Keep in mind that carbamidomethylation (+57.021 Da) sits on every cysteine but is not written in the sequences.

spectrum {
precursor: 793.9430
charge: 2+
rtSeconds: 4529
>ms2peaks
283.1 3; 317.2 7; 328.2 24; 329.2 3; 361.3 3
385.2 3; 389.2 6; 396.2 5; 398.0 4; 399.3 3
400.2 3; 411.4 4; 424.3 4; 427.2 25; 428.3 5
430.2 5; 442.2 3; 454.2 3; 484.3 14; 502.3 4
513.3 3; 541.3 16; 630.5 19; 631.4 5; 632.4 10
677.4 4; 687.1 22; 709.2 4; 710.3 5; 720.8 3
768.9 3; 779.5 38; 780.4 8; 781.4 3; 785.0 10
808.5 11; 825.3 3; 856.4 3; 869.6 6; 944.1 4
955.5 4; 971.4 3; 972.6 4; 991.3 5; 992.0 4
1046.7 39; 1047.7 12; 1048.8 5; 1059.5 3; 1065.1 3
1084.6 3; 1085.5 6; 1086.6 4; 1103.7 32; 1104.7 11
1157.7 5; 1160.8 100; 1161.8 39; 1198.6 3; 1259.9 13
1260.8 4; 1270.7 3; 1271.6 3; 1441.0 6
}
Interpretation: DVLVGGPGIFSDLGIK, near certain, 99%
Mods: none; Precursor mass error: -0.1 ppm; Share of listed intensity explained: 80%; Bonds covered: 10 of 15; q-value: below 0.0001; Protein: 1-deoxy-D-xylulose-5-phosphate synthase (dxs, U1FGB3); Location: 233-248; Species: Cutibacterium granulosum; Precursor neutral mass: 1585.871 Da; Order taken from the database: D1-V2, P7-I9, S11-D12, G14-I15
Ion assignments: 317.2 y3; 430.2 y4; 632.4 y6; 779.5 y7; 1046.7 y10; 1103.7 y11; 1160.8 y12; 1259.9 y13; 630.5 y13 2+; 687.1 y14 2+; 328.2 b3; 427.2 b4; 484.3 b5; 541.3 b6; 808.5 b9; 955.5 b10; 1157.7 b12; 1270.7 b13; 1441.0 b15; 1085.5 y11-H2O; 677.4 b8-H2O; 399.3 a4; 513.3 a6; 785.0 parent-H2O 2+; 428.3 b4 iso1; 780.4 y7 iso1; 1047.7 y10 iso1; 1104.7 y11 iso1; 1161.8 y12 iso1; 1260.8 y13 iso1

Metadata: The sample material stems from Cutibacterium granulosum DSM 20700. The proteins had been digested by trypsin. Recorded with CID fragmentation (instrument: Orbitrap Fusion Lumos). Fragment masses are of low resolution, good to about 0.5 m/z.